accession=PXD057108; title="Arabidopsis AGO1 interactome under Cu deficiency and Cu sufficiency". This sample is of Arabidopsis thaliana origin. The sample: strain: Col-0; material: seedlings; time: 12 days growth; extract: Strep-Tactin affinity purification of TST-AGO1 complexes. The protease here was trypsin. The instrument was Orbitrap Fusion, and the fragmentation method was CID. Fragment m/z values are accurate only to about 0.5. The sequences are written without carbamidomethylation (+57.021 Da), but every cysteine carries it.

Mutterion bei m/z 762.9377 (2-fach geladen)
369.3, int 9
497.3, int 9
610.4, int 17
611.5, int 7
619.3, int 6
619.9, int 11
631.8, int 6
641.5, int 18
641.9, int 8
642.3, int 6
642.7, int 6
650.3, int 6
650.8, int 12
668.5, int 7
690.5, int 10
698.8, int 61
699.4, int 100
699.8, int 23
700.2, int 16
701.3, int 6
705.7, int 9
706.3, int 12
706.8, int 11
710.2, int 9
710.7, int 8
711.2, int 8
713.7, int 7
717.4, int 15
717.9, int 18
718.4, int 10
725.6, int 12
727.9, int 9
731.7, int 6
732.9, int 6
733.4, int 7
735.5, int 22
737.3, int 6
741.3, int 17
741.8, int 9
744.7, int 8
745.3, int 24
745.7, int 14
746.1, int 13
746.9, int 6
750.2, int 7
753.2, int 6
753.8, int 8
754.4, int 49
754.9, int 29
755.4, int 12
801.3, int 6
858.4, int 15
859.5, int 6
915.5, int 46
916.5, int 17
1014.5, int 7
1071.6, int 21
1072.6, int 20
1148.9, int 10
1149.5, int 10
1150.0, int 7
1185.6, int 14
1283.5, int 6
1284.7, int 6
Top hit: IKVIGVGGGGNNAVNR
Probability: 0.99
Other candidates: none
Monoisotopic mass: 1523.8532 Da
Precursor error: +5.0 ppm
Intensity explained: 22%
Cleavages seen: 6 of 15
Source protein: Cell division protein FtsZ homolog 1, chloroplastic (FTSZ1, Q42545)
Position in protein: 76-91
Protein's organism: Arabidopsis thaliana
Observed mass: 1523.861 Da
Residues whose order the peaks leave open: I1-K2, V3-I4, G9-R16
Assignments:
610.4,b6
611.5,b6 isotope
650.3,b7-NH3
754.4,parent-H2O++
801.3,y8
858.4,y9
859.5,y9 isotope
915.5,y10
916.5,y10 isotope
1014.5,y11
1071.6,y12
1283.5,y14